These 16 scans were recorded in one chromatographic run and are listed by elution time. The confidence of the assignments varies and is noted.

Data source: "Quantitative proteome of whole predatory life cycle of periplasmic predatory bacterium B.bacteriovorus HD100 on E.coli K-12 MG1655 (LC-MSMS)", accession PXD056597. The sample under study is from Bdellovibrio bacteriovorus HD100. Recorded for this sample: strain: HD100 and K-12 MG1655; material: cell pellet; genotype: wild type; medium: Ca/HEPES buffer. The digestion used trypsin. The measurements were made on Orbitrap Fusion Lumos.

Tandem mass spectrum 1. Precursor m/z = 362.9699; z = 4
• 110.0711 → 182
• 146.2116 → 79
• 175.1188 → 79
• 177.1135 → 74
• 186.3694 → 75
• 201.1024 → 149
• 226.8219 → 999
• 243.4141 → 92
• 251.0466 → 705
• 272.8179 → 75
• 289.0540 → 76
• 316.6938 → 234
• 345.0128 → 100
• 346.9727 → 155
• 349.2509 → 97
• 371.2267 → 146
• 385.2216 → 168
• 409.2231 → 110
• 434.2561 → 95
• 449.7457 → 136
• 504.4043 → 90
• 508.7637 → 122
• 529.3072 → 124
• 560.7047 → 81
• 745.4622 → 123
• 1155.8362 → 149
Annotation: -
Hits: no confident match

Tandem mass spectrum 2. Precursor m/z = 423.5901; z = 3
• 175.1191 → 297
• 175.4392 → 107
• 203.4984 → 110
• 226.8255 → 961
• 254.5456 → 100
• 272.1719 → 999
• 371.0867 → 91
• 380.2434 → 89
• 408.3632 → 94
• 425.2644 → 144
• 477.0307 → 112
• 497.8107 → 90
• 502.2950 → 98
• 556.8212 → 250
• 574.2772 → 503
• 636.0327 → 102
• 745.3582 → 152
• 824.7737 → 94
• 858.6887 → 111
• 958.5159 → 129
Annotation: -
Hits: unidentified

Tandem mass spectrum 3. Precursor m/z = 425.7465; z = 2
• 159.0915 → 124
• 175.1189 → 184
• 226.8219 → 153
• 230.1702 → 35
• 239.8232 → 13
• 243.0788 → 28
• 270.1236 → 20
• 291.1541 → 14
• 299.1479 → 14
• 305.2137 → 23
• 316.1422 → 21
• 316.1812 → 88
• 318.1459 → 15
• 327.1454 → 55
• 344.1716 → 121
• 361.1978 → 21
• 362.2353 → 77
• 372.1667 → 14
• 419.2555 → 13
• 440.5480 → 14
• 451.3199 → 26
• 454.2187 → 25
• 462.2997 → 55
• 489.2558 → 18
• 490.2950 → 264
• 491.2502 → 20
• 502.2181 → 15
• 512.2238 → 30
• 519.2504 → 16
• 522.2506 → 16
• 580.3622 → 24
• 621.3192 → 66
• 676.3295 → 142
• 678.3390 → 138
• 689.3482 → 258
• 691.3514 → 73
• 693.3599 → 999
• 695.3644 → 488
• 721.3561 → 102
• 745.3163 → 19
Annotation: -
Hits: none found

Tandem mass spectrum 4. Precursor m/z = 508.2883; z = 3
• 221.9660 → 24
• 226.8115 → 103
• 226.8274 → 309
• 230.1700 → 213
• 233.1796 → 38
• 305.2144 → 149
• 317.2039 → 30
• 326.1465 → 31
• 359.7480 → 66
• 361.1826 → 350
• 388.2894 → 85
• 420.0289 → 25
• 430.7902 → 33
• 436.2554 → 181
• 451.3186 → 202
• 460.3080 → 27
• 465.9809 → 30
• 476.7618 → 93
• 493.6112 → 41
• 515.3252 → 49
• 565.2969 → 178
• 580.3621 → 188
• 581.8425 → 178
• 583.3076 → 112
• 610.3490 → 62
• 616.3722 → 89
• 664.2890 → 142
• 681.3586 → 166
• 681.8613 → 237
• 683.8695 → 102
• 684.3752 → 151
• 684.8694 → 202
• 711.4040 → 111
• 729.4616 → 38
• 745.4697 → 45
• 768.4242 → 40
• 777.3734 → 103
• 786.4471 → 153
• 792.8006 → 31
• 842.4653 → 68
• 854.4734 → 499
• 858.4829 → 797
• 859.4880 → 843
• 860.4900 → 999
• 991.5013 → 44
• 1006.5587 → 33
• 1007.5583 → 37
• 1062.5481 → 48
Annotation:
305.2144 intact tag
317.2039 b3++
361.1826 y3+
515.3252 b2-NH3+
581.8425 b8++
610.3490 b9++
616.3722 b3-NH3+
664.2890 y6+
729.4616 b4-NH3+
777.3734 y7+
991.5013 y9+
1062.5481 y10+
Hits:
1. (tmtpro)-RATILSTDGER	90%
Formula: C57[13C]7H112N18[15N]2O22

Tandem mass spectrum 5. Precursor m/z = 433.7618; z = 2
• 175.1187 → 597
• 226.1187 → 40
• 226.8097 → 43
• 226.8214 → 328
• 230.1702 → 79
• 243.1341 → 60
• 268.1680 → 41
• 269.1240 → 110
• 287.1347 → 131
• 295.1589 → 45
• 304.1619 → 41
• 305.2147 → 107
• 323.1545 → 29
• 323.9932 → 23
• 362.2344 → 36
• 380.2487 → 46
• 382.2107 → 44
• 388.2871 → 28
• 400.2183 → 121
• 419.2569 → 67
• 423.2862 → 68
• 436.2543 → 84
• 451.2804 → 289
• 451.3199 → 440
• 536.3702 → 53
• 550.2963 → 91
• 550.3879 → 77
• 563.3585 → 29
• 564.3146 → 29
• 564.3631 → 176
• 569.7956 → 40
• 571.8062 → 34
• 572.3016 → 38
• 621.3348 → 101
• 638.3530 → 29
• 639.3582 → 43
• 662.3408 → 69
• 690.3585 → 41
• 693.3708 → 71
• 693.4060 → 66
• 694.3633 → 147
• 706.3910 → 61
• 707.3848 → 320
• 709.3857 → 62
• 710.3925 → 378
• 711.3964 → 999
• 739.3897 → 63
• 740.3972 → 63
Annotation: -
Hits: unknown

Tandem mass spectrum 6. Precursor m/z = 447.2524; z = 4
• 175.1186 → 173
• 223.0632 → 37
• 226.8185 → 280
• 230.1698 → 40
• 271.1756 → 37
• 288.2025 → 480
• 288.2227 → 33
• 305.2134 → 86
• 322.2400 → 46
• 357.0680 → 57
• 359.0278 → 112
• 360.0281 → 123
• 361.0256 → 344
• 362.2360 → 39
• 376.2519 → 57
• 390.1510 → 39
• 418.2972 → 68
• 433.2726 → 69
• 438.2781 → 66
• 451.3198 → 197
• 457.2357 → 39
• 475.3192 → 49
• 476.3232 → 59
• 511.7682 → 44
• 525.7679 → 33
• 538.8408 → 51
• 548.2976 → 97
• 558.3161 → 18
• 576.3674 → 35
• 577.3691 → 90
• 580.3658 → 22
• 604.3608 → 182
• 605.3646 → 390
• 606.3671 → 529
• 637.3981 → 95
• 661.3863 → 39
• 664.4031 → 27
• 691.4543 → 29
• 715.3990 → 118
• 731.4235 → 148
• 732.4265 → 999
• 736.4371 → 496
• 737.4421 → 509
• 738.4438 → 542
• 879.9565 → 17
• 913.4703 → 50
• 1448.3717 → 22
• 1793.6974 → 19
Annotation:
305.2134 intact tag
433.2726 b1+
451.3198 y1+
457.2357 b5++
525.7679 b6++
548.2976 b2+
637.3981 y2+
661.3863 b3+
913.4703 b5+
Hits:
1. (tmtpro)-QDLDHHVWK(tmtpro)	90%
Formula: C69[13C]14H126N18[15N]4O21

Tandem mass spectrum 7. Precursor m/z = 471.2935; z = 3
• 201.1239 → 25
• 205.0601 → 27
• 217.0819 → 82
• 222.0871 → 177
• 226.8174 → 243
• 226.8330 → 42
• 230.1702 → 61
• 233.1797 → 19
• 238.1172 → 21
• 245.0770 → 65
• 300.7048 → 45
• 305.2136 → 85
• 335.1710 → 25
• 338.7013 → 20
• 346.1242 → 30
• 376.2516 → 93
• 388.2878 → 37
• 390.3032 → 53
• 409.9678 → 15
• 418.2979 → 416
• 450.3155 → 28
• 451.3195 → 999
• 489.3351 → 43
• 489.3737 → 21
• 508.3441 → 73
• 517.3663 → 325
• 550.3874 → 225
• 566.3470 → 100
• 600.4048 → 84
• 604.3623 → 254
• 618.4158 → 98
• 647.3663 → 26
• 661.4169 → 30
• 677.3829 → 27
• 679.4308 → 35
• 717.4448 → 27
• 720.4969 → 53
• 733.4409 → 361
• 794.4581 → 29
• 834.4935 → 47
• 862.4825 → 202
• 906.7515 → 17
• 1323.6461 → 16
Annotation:
201.1239 int. VT
217.0819 int. TD
245.0770 int. DE
305.2136 intact tag
346.1242 int. TDE
390.3032 a1+
418.2979 b1+
451.3195 y1+
489.3737 a2+
517.3663 b2+
550.3874 y2+
600.4048 b3-H2O+
618.4158 b3+
661.4169 y3-H2O+
679.4308 y3+
733.4409 b4+
794.4581 y4+
834.4935 a5+
862.4825 b5+
Hits:
1. (tmtpro)-LVTDEVK(tmtpro)	95%
Formula: C51[13C]14H112N10[15N]4O19

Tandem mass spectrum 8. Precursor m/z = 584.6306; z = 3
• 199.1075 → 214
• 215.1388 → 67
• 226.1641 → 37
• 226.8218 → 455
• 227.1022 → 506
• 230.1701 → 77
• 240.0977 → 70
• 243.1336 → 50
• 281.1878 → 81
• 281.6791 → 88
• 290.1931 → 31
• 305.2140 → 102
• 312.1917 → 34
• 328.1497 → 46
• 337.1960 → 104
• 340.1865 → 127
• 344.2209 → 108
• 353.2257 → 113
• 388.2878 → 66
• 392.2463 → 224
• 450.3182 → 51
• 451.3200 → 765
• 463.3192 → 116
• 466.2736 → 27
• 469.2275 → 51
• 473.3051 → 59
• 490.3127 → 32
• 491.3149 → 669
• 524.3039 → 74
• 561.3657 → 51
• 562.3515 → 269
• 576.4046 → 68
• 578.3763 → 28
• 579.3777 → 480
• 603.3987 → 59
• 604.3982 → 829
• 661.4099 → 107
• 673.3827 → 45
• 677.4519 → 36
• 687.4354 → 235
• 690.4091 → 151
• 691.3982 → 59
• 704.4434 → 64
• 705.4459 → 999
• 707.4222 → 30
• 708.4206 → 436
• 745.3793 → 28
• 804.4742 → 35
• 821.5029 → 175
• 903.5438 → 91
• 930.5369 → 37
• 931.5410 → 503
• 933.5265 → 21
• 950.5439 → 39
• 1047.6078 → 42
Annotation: -
Hits: unidentified
Several fragments fit a peptide of similar m/z: (tmtpro)-SVITPEIEQK(tmtpro) (3+, m/z 584.68): y1+ 451.3200, b2+ 491.3149, y2+ 579.3777, b3+ 604.3982, b4+ 705.4459, y3+ 708.4206, y4+ 821.5029, b6+ 931.5410, y5+ 950.5439, y6+ 1047.6078

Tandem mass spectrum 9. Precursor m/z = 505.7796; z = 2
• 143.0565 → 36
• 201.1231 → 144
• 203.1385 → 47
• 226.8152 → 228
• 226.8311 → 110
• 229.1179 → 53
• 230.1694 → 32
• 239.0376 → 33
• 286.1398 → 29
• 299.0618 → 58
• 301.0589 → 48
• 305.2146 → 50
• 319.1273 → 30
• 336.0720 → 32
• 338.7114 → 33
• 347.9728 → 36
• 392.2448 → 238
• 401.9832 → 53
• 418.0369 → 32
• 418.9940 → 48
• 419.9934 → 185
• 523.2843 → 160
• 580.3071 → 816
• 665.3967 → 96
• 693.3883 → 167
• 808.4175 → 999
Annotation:
201.1231 int. ID-CO
203.1385 y2+
229.1179 int. ID
286.1398 int. GID
305.2146 intact tag
392.2448 b1+
523.2843 b2+
580.3071 b3+
665.3967 a4+
693.3883 b4+
808.4175 b5+
Hits:
1. (tmtpro)-SMGIDIA	75%

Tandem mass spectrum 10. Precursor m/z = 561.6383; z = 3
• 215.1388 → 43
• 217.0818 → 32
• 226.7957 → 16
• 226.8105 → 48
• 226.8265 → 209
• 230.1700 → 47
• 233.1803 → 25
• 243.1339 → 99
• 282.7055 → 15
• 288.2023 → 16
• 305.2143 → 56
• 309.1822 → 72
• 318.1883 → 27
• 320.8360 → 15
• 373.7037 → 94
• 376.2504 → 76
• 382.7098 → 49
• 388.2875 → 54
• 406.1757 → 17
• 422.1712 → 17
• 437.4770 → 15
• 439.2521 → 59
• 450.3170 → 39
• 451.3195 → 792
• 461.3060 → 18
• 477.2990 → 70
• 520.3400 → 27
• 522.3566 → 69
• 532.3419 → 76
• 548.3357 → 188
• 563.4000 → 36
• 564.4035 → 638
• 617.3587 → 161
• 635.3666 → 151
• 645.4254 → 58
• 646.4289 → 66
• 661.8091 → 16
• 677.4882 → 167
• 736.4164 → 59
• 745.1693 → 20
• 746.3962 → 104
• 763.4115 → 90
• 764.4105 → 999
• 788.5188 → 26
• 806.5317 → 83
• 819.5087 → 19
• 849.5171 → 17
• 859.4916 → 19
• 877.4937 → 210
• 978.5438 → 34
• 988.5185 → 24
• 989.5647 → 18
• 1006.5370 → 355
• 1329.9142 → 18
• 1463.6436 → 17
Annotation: -
Hits: unassigned
Several fragments fit a peptide of similar m/z: (tmtpro)-ATASELEILK(tmtpro) (3+, m/z 561.68): y1+ 451.3195, b2+ 477.2990, b3+ 548.3357, y2+ 564.4035, b4+ 635.3666, y3+ 677.4882, b5+ 764.4105, y4+ 806.5317, b6+ 877.4937, b7+ 1006.5370

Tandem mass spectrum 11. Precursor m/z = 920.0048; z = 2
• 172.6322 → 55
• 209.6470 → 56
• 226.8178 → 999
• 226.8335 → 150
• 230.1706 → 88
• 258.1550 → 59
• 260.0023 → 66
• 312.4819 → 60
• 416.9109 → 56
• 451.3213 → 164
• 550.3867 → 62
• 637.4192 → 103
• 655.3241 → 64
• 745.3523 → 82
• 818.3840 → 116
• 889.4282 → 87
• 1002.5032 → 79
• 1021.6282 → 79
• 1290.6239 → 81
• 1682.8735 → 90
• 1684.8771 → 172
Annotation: -
Hits: unknown

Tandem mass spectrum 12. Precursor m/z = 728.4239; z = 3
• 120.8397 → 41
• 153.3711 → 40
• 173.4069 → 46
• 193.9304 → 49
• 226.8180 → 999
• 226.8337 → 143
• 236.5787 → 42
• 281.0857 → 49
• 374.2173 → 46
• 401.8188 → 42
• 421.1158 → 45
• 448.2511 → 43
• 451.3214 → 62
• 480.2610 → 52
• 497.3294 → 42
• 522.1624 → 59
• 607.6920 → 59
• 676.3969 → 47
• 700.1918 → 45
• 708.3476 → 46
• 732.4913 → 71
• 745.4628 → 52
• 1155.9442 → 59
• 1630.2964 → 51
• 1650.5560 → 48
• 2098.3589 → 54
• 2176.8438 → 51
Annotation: -
Hits: unassigned

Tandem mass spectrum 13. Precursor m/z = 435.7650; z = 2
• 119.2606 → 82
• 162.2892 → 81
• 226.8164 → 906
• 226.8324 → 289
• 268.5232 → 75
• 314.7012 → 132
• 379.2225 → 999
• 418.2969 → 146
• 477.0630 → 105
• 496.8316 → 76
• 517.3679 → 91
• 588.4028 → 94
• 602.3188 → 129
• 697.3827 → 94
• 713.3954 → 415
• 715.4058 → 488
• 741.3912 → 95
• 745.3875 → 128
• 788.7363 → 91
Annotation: -
Hits: no confident match

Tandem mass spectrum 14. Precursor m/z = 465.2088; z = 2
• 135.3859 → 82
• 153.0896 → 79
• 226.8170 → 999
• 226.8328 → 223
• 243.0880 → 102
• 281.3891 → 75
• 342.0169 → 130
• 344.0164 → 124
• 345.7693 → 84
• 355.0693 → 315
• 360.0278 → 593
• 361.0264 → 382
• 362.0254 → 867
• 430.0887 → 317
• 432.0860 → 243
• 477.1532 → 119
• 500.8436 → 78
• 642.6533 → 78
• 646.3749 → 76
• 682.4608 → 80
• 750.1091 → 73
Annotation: -
Hits: not identified

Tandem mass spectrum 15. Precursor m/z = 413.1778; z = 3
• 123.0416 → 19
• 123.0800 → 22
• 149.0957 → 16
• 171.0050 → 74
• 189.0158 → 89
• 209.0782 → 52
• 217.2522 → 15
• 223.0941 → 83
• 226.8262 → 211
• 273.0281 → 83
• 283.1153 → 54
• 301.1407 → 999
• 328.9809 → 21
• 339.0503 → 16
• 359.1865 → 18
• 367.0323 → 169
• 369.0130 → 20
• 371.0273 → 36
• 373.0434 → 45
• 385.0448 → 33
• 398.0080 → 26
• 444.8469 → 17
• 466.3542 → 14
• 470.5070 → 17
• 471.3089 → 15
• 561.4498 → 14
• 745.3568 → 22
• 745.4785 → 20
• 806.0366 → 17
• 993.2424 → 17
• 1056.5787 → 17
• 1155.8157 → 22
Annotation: -
Hits: unidentified

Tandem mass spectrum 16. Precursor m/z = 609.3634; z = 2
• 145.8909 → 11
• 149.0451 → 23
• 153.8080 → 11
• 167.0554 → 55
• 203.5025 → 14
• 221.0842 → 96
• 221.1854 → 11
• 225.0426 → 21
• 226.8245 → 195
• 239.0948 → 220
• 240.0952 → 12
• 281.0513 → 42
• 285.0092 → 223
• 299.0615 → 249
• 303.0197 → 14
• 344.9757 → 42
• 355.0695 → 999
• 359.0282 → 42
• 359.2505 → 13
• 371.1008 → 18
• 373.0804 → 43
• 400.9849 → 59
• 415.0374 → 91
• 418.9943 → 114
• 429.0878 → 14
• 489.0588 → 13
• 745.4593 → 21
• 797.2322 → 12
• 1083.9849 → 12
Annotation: -
Hits: unidentified